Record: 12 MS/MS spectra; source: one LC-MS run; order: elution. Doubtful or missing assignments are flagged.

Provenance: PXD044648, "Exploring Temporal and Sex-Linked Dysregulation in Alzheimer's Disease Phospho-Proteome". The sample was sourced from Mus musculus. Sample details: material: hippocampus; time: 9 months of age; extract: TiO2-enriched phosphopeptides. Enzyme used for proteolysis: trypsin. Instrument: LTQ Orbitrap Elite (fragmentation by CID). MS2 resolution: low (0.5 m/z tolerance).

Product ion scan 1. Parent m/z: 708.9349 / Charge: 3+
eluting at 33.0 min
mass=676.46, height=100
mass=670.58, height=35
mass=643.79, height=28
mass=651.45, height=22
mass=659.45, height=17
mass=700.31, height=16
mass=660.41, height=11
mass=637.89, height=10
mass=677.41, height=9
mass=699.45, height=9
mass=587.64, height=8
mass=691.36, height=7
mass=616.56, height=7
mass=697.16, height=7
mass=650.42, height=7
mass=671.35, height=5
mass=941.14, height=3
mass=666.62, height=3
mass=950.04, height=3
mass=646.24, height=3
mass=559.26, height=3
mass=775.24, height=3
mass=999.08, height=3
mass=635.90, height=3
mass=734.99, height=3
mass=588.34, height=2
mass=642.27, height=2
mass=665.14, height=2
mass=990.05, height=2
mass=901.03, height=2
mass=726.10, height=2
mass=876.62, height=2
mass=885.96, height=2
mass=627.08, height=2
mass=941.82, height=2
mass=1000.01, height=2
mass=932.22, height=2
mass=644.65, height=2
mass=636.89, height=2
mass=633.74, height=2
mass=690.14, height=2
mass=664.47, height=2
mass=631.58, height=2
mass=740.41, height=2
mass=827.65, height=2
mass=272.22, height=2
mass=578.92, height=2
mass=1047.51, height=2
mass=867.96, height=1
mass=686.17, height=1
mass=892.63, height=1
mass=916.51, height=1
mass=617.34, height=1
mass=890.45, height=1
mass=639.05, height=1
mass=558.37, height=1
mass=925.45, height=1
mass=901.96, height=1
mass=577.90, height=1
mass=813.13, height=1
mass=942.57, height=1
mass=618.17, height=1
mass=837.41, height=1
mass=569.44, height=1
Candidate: unidentified

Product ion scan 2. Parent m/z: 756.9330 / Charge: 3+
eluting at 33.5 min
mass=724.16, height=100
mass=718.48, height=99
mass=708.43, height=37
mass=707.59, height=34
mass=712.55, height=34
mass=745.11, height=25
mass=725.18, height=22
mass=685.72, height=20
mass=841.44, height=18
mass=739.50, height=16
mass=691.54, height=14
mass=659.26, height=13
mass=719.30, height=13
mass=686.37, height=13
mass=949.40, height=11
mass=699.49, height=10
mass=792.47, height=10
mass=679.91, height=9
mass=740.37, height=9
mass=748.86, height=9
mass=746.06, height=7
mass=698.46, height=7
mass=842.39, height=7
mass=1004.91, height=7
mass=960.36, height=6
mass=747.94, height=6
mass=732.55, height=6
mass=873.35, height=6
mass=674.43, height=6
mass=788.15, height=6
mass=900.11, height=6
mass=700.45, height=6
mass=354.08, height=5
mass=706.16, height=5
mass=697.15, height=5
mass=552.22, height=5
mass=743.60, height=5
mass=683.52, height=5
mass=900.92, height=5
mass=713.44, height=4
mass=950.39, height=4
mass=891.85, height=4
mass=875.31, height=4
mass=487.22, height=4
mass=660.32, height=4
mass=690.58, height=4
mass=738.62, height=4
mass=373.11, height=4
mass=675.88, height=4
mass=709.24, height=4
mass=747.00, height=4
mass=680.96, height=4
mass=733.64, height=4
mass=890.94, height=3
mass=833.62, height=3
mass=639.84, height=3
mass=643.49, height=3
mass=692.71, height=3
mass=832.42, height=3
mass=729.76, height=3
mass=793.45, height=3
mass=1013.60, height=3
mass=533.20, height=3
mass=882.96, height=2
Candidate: ENQSEGKGS[+79.9663]DS[+79.9663]DSEGDNPEK, 60%; or ENQSEGKGS[+79.9663]DSDS[+79.9663]EGDNPEK, 15%; or ENQS[+79.9663]EGKGS[+79.9663]DSDSEGDNPEK, 5%; or ENQSEGKGSDS[+79.9663]DS[+79.9663]EGDNPEK, 5%
Organism: Mus musculus
Peak identities for the leading candidate: y3 = 373.11, y4 = 487.22, y6 = 659.26, y6 13C = 660.32, prec-H3PO4³⁺ = 724.16, y13²⁺ = 748.86, y15-H3PO4²⁺ = 792.47, y15²⁺ = 841.44, y8 = 875.31

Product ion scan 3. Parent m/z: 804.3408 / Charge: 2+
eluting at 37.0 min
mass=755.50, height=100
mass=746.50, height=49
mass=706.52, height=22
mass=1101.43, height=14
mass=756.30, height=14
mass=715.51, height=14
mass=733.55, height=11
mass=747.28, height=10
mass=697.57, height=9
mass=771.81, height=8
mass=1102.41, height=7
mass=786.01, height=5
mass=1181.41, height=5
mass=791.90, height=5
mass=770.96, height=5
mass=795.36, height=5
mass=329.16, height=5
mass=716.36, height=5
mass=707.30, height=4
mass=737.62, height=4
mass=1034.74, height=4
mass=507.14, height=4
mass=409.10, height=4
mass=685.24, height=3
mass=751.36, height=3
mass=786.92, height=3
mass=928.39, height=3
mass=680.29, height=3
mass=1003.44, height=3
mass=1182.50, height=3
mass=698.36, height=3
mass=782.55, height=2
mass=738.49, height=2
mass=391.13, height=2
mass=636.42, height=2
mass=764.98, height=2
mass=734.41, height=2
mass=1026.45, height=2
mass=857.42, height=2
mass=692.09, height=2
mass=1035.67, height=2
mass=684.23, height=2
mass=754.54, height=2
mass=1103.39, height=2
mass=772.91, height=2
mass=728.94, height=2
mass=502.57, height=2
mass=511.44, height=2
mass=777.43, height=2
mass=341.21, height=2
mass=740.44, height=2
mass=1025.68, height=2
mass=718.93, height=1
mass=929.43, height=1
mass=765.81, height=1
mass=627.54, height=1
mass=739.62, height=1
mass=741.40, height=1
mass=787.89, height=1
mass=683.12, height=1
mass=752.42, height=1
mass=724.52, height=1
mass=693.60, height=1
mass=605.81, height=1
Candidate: THTS[+79.9663]PPRAPSS[+79.9663]PGR, 75%; or THT[+79.9663]SPPRAPSS[+79.9663]PGR, 15%; or THTS[+79.9663]PPRAPS[+79.9663]SPGR, 10%
Organism: Mus musculus
Peak identities for the leading candidate: y3 = 329.16, b4-H3PO4 = 409.10, b4 = 507.14, y12-H3PO4²⁺ = 636.42, y6 = 680.29, y12²⁺ = 685.24, y7 = 751.36, y7 13C = 752.42, prec-H3PO4²⁺ = 755.50, prec-H2O²⁺ = 795.36, b7 = 857.42, b8 = 928.39, b8 13C = 929.43, y10-H3PO4 = 1003.44, y10 = 1101.43, y10 13C = 1102.41, b11-H3PO4 = 1181.41, b11-H3PO4 13C = 1182.50

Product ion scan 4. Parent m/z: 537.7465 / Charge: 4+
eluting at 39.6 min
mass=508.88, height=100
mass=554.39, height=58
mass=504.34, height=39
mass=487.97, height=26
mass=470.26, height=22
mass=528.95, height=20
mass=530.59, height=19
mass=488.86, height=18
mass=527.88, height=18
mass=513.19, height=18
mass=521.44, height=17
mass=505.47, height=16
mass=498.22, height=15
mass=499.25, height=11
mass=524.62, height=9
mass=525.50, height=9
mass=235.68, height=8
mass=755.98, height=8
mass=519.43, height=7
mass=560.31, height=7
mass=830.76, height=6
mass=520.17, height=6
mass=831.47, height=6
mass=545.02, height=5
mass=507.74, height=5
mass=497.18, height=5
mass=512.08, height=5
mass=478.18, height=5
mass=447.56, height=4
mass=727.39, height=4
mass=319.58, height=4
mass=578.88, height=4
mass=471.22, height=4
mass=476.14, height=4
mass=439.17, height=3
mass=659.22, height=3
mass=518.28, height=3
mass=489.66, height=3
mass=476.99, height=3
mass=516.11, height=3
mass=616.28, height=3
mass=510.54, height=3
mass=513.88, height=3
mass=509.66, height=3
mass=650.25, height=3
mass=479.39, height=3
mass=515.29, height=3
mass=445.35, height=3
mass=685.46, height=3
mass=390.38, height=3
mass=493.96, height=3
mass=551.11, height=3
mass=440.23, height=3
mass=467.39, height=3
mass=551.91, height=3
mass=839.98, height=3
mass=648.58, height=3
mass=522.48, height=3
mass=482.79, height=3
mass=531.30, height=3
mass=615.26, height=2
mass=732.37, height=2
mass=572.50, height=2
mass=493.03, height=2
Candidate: GHAGGQRPEPSS[+79.9663]PDGPAPPTR, 70%; or GHAGGQRPEPS[+79.9663]SPDGPAPPTR, 15%
Organism: Mus musculus
Peak identities for the leading candidate: y4 = 470.26, y4 13C = 471.22, b15³⁺ or b16-H3PO4³⁺ = 504.34, prec-H3PO4⁴⁺ = 513.19, b17-H3PO4³⁺ = 527.88, b11-H2O²⁺ or y10-H2O²⁺ = 528.95, b17-H2O³⁺ = 554.39

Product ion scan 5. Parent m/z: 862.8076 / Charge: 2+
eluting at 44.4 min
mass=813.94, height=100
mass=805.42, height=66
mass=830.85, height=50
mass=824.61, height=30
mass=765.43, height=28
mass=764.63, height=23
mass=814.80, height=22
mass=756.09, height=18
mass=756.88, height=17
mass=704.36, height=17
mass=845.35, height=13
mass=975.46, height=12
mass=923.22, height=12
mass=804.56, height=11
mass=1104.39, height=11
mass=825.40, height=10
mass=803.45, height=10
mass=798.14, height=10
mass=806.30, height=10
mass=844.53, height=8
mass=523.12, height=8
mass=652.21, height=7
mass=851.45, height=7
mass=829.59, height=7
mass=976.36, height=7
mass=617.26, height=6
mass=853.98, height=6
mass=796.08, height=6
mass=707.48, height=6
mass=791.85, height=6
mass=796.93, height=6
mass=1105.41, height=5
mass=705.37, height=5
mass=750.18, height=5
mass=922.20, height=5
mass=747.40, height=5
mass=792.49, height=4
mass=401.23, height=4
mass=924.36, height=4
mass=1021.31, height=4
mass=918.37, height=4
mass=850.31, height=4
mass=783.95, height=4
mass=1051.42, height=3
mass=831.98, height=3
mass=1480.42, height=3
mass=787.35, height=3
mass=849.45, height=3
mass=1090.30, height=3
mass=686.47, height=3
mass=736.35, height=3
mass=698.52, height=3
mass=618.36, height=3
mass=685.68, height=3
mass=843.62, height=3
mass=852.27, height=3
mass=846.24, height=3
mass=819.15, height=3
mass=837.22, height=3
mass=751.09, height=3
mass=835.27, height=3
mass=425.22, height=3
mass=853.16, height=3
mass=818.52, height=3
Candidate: SAS[+79.9663]S[+79.9663]GAEGDVSSEREP, 60%; or S[+79.9663]ASS[+79.9663]GAEGDVSSEREP, 20%; or S[+79.9663]AS[+79.9663]SGAEGDVSSEREP, 15%
Organism: Mus musculus
Peak identities for the leading candidate: y3 = 401.23, b6-H3PO4 = 523.12, y5 = 617.26, y5 13C = 618.36, b7-H3PO4 = 652.21, y6-H2O = 686.47, y6 = 704.36, y6 13C = 705.37, b7 = 750.18, b7 13C = 751.09, y14²⁺ = 783.95, y7 = 803.45, b15²⁺ = 805.42, prec-H3PO4²⁺ = 813.94, prec-H2O²⁺ = 853.98, y8 = 918.37, b9 = 922.20, b10-H3PO4 = 923.22, b10-H3PO4 13C = 924.36, y9 = 975.46, y9 13C = 976.36, b10 = 1021.31, b11-H2O = 1090.30, y10 = 1104.39, y10 13C = 1105.41, b14 = 1480.42

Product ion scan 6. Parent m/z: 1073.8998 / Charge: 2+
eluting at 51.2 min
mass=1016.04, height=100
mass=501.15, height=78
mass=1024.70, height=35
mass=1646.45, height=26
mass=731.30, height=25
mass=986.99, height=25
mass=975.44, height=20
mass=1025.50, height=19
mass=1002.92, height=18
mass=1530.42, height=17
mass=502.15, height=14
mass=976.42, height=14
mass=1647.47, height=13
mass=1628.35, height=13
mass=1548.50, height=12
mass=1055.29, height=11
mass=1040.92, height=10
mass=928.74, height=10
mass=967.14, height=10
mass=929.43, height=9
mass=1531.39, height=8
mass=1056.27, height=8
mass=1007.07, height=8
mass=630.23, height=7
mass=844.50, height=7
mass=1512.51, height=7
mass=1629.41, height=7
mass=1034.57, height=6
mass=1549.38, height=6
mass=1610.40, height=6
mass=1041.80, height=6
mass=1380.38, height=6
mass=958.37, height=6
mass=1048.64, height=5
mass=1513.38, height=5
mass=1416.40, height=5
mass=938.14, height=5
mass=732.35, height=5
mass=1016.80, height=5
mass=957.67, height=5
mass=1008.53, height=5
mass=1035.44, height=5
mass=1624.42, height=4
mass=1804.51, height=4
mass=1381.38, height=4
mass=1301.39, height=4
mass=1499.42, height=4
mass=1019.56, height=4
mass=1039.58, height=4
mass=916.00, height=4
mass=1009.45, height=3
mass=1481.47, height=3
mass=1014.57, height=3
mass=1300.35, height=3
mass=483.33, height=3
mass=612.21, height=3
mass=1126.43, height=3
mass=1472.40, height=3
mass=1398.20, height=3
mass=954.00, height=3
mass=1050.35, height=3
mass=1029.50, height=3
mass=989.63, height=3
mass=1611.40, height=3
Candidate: SSPAYC[+57.0215]TS[+79.9663]SS[+79.9663]DITEPEQK, 40%; or SSPAYC[+57.0215]TSS[+79.9663]S[+79.9663]DITEPEQK, 20%; or SSPAYC[+57.0215]T[+79.9663]SSS[+79.9663]DITEPEQK, 10%; or SSPAYC[+57.0215]TS[+79.9663]S[+79.9663]SDITEPEQK, 5%
Peak identities for the leading candidate: y4 = 501.15, y4 13C = 502.15, y5-H2O = 612.21, y5 = 630.23, y6 = 731.30, y6 13C = 732.35, y7 = 844.50, y15-H2O²⁺ = 929.43, y16²⁺ = 986.99, prec-H3PO4²⁺ = 1024.70, y9 = 1126.43, y11 = 1380.38, y11 13C = 1381.38, b12 = 1416.40, y12 = 1481.47, b13-H2O = 1499.42, b14-H3PO4 = 1548.50, b14-H3PO4 13C = 1549.38, y13-NH3 = 1624.42, b14-H2O = 1628.35, b14-H2O 13C = 1629.41, b14 = 1646.45, b14 13C = 1647.47, y14 = 1804.51

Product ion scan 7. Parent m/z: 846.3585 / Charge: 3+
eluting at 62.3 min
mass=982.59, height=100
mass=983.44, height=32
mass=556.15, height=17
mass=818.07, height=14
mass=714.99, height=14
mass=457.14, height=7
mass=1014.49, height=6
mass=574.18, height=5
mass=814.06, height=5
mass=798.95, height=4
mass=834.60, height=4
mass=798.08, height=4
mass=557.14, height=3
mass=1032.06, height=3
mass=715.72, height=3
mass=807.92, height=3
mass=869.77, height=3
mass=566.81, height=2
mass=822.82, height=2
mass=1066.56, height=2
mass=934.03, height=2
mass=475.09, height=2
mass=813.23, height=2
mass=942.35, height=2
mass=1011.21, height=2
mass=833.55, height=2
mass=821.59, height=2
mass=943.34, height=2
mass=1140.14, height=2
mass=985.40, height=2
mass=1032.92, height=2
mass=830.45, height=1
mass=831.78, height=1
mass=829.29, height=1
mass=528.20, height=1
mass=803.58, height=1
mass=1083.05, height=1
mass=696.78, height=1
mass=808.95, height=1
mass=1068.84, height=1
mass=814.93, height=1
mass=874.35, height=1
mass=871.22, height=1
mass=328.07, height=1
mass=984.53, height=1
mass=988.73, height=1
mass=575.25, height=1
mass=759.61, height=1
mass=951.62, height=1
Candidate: [+42.0106]-SEDTVPEAAS[+79.9663]PPPSQGQHYFDR, 80%; or [+42.0106]-SEDTVPEAASPPPSQGQHY[+79.9663]FDR, 5%
Organism: Mus musculus
Peak identities for the leading candidate: b4-H2O = 457.14, b4 = 475.09, b5-H2O = 556.15, b5-H2O 13C = 557.14, b5 = 574.18, b5 13C = 575.25, y12²⁺ = 714.99, y17²⁺ = 982.59, y18²⁺ = 1032.06

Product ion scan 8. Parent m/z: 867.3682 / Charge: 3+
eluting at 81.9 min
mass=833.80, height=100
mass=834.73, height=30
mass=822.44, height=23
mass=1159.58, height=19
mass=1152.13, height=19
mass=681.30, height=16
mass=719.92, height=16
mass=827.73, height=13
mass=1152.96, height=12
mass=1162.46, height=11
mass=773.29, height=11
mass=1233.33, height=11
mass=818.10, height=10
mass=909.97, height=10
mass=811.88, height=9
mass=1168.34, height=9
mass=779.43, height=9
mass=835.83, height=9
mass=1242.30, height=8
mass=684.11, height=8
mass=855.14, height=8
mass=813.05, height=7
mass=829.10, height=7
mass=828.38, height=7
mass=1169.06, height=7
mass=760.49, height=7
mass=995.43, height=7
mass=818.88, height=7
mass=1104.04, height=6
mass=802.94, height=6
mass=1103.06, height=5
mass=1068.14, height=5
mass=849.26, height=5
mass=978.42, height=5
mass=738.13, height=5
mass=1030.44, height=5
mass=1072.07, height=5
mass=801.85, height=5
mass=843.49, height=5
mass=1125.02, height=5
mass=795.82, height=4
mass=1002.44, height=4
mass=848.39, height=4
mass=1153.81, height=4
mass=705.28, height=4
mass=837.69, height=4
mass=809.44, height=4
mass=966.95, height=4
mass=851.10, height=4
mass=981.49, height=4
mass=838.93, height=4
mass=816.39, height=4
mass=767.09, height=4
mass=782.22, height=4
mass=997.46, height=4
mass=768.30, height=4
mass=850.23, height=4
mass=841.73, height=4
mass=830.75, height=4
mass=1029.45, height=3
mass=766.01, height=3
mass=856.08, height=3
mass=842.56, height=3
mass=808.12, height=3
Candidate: EKEPAEGNESS[+79.9663]EAPSPVNAMNSFV, 50%; or EKEPAEGNES[+79.9663]SEAPSPVNAMNSFV, 45%
Organism: Mus musculus
Peak identities for the leading candidate: b13²⁺ = 719.92, y7 = 782.22, b15²⁺ = 811.88, b8 = 855.14, b8 13C = 856.08, b17²⁺ = 909.97, y9 = 978.42, y11 = 1162.46, b22²⁺ = 1168.34, y12 = 1233.33, b23²⁺ = 1242.30

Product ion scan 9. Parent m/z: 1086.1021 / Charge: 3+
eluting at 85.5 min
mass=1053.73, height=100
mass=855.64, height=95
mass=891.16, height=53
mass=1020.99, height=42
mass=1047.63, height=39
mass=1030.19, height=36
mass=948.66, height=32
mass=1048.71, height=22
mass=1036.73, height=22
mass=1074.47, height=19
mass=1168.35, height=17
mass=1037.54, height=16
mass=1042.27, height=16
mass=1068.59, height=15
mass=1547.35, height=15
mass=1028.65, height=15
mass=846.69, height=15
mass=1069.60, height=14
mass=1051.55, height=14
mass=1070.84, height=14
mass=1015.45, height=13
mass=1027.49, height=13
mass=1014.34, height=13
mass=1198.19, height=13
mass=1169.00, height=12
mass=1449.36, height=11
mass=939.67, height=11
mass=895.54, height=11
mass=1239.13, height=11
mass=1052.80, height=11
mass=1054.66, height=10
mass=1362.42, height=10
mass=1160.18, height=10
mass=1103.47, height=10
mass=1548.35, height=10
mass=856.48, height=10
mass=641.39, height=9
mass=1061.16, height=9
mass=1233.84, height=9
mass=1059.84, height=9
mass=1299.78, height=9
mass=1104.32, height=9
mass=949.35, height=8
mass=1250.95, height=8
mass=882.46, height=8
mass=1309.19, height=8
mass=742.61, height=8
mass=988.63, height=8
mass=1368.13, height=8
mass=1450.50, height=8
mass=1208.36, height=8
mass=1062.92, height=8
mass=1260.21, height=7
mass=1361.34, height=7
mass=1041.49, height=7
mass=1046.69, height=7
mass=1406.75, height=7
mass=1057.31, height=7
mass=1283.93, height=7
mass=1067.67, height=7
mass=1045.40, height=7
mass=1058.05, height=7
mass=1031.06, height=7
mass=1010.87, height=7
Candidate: [+42.0106]-AS[+79.9663]ES[+79.9663]DTEEFYDAPEDVHLGTGYPVGSPGK, 45%; or [+42.0106]-ASES[+79.9663]DT[+79.9663]EEFYDAPEDVHLGTGYPVGSPGK, 25%; or [+42.0106]-AS[+79.9663]ESDT[+79.9663]EEFYDAPEDVHLGTGYPVGSPGK, 20%
Organism: Mus musculus
Peak identities for the leading candidate: y7 = 641.39, y15²⁺ = 742.61, y17²⁺ = 855.64, y18²⁺ = 891.16, y19²⁺ = 948.66, y20-H2O²⁺ = 1020.99, y20²⁺ = 1030.19, prec-H3PO4³⁺ = 1053.73, b17²⁺ = 1062.92, y21²⁺ = 1103.47, y22²⁺ = 1168.35, b9 = 1198.19, b10 = 1361.34, b24²⁺ = 1406.75, b12-H3PO4 = 1449.36, b12-H3PO4 13C = 1450.50, b12 = 1547.35, b12 13C = 1548.35

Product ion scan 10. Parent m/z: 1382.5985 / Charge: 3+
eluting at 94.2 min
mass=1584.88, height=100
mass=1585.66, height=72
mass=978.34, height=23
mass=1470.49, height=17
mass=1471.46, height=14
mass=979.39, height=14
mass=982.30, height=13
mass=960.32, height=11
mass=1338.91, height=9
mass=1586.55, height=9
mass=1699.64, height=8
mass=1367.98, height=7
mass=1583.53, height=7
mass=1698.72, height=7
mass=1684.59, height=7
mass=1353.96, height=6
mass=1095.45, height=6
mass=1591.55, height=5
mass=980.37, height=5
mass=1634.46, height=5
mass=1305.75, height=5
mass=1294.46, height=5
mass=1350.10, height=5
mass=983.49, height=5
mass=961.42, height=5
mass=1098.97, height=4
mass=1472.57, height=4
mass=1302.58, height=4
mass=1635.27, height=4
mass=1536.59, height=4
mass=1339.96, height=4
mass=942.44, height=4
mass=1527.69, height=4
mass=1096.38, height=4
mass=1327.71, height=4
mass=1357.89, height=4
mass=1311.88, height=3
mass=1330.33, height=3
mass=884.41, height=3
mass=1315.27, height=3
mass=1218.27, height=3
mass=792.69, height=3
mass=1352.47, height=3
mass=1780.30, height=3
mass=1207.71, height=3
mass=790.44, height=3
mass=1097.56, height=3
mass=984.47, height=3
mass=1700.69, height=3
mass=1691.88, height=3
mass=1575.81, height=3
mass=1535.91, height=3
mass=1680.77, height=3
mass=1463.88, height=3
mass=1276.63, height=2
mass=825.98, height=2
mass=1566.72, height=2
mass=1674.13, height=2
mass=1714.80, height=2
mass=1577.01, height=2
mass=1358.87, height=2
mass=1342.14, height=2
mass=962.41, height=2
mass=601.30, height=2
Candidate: SESGEEM[+15.9949]LVPFQDAPVEVEENTELPDYLPEDES[+79.9663]PTK, 80%; or SESGEEM[+15.9949]LVPFQDAPVEVEENTELPDYLPEDESPT[+79.9663]K, 10%
Organism: Mus musculus
Peak identities for the leading candidate: y8-H3PO4 = 884.41, b9-H2O = 960.32, b9-H2O 13C = 961.42, b9 = 978.34, b9 13C = 979.39, y8 = 982.30, y8 13C = 983.49, y9 = 1095.45, y9 13C = 1096.38, y22²⁺ = 1305.75, b24²⁺ = 1338.91, y12 = 1470.49, y12 13C = 1471.46, b14 = 1536.59, y13 = 1583.53, y27²⁺ = 1584.88

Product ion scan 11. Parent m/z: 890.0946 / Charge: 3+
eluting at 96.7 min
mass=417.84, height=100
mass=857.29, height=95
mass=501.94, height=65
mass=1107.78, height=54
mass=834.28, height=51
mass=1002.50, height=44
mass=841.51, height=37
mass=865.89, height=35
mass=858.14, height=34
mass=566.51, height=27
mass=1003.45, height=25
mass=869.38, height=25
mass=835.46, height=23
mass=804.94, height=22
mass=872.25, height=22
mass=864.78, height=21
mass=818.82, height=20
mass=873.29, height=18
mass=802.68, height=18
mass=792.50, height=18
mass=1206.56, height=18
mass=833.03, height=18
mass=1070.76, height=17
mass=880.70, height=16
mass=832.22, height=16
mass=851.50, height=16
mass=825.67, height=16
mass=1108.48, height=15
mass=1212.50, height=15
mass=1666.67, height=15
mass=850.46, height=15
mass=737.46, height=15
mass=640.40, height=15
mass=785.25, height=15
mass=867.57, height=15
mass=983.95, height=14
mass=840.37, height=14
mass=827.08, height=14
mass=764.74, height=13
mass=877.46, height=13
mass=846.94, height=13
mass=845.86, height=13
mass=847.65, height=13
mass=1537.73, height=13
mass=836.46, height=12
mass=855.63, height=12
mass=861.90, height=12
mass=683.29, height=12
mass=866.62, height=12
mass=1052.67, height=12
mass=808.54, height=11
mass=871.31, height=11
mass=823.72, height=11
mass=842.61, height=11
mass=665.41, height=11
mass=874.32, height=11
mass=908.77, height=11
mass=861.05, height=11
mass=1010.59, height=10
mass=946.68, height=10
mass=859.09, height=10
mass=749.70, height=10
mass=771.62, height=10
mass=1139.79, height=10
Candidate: SS[+79.9663]SLPGTAC[+57.0215]LEQLLEPAPPPAEPAR, 30%; or S[+79.9663]SSLPGTAC[+57.0215]LEQLLEPAPPPAEPAR, 30%; or SSS[+79.9663]LPGTAC[+57.0215]LEQLLEPAPPPAEPAR, 20%
Organism: Mus musculus
Peak identities for the leading candidate: y8²⁺ = 417.84, y10²⁺ = 501.94, y11²⁺ = 566.51, y6 = 640.40, b8-H3PO4 = 683.29, y7 = 737.46, b15-H3PO4²⁺ = 785.25, y8 or b15²⁺ = 834.28, prec-H3PO4³⁺ = 857.29, y16²⁺ = 864.78, y10 = 1002.50, y10 13C = 1003.45, y21²⁺ = 1107.78, b23²⁺ = 1212.50, b14 = 1537.73, b15 = 1666.67

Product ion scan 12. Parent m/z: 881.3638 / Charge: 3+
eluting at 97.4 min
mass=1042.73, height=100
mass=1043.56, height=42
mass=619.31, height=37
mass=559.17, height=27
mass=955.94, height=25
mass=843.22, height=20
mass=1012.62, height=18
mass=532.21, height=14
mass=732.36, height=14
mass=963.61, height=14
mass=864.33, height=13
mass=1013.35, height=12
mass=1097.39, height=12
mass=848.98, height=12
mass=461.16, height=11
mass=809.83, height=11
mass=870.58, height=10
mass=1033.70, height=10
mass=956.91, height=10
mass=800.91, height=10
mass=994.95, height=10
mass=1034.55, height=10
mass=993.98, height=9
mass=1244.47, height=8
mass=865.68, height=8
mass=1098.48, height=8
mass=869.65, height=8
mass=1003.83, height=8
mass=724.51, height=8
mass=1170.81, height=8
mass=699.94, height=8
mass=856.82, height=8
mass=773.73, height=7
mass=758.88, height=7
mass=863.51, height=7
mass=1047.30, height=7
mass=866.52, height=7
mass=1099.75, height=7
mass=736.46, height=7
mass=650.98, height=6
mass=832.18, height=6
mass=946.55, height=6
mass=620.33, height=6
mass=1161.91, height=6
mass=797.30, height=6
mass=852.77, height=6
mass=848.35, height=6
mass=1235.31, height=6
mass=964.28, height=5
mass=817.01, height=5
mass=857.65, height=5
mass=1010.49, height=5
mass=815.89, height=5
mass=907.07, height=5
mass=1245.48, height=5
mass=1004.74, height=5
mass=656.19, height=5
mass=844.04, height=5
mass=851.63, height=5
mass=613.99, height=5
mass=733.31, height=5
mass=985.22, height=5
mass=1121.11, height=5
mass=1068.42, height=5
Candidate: S[+79.9663]YNNPPC[+57.0215]EENLFSDYISEVER, 95%
Precursor mass error: +0.6 ppm
Share of listed intensity explained: 52%
Bonds covered: 10 of 20
Organism: Mus musculus
Residues the ladder does not order: S1-N4, P6-E8, N10-L11, D14-Y15, E18-R21
Peak identities: b4-H3PO4 = 461.16, y4 = 532.21, b4 = 559.17, y5 = 619.31, y5 13C = 620.33, b5 = 656.19, y6 = 732.36, y6 13C = 733.31, y12²⁺ = 736.46, y13²⁺ = 800.91, prec-H3PO4³⁺ = 848.98, y14²⁺ or b14-H2O²⁺ = 865.68, b15²⁺ = 955.94, b16-H3PO4²⁺ = 963.61, y16²⁺ = 993.98, y8 = 1010.49, b16²⁺ = 1012.62, y17²⁺ = 1042.73, y9 = 1097.39, y9 13C = 1098.48, b19-H3PO4²⁺ = 1121.11, y10 = 1244.47, y10 13C = 1245.48